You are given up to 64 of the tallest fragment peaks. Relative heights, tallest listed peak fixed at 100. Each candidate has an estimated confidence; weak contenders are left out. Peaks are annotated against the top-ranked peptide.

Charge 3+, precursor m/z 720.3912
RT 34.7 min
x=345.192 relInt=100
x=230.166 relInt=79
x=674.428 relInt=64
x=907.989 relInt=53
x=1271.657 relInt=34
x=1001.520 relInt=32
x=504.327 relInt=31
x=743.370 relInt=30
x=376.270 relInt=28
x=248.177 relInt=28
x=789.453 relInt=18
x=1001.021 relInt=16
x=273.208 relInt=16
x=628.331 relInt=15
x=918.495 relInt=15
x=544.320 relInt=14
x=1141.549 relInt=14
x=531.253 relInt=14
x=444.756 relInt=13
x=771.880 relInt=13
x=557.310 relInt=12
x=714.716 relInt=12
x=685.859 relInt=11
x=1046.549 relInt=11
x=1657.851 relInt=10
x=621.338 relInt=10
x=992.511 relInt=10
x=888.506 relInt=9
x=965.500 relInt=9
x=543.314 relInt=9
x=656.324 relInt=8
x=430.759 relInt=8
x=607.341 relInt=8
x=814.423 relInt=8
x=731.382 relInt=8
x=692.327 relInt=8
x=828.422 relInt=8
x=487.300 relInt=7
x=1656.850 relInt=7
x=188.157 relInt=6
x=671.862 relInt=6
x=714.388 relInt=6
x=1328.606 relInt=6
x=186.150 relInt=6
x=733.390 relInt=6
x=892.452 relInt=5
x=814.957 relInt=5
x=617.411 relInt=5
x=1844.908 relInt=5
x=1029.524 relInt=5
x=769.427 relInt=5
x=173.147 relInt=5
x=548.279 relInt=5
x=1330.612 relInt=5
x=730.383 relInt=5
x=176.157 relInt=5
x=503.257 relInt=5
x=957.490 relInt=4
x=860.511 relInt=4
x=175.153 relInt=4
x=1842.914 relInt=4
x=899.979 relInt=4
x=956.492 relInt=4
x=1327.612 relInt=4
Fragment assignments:
mz,ion
376.270,y1
504.327,y2
617.411,y3
674.428,y4
789.453,y5
918.495,y6
1046.549,y7
1271.657,y9
814.957,y10++
907.989,y12++
345.192,b1
531.253,b3
888.506,b4
444.756,b4++
557.310,b6++
621.338,b7++
685.859,b8++
743.370,b9++
771.880,b10++
828.422,b11++
892.452,b12++
487.300,y2-NH3
1029.524,y7-NH3
503.257,a3
860.511,a4
714.388,parent-H2O+++
714.716,parent-NH3+++
544.320,internal-GEK[+229.1629]
230.166,whole tag
Proposed peptide: [+229.1629]-N[+0.9840]GEK[+229.1629]PQQEN[+0.9840]GIQK[+229.1629]
Confidence: secure, 99%
Other candidates: none in contention
Modified residues: a TMT 6/10/11-plex tag on the N-terminus, deamidation on N1, a TMT 6/10/11-plex tag on K4, deamidation on N9 and a TMT 6/10/11-plex tag on K13 | Molecular formula: C84[13C]12H158N21[15N]3O31 | Theoretical neutral mass: 2158.1838 Da | Explained intensity: 67% | Bond coverage: 10 of 12 | Protein: Oxysterol-binding protein-related protein 2 (Osbpl2, Q8BX94) | Organism: Mus musculus

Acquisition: Organism: Mus musculus. Sample details: run type: fraction series; material: striatum; mixed conditions: vehicle + L-dopa and sitagliptin + L-dopa; fraction: fraction 01. The peptides result from digestion with trypsin. MS/MS on Orbitrap Exploris 240, fragmentation by HCD.